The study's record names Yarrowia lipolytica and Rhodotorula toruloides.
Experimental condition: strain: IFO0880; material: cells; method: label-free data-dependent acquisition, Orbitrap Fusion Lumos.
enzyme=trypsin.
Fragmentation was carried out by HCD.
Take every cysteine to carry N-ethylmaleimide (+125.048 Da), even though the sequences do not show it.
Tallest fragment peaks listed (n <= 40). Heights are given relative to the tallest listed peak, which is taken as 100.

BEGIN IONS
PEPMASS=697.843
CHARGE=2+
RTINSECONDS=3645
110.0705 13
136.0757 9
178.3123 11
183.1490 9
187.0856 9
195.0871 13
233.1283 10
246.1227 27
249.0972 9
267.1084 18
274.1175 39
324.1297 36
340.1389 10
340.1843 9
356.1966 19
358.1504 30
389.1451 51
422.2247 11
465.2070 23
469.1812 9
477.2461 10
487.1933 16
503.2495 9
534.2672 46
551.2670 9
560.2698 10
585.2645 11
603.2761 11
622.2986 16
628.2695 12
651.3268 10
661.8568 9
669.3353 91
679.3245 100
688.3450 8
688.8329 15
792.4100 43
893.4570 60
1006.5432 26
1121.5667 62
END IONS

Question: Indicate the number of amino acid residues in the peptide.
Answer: Residues: 13.

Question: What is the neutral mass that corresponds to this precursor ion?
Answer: The value is 1393.671 Da, the product of (m/z − 1.00728) and 2.

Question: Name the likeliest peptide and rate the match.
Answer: SWDLTIGAETSSK
Estimated probability: 99%

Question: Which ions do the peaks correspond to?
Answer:
- 422.2247: y4
- 551.2670: y5
- 622.2986: y6
- 679.3245: y7
- 792.4100: y8
- 893.4570: y9
- 1006.5432: y10
- 1121.5667: y11
- 274.1175: b2
- 389.1451: b3
- 603.2761: b5
- 585.2645: b5-18
- 246.1227: a2
- 688.8329: p-18^2

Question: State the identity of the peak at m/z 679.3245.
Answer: At m/z 679.3245 the ion is y7, which denotes the last 7 residues (GAETSSK), charge 1+.

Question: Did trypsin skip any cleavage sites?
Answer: None were missed.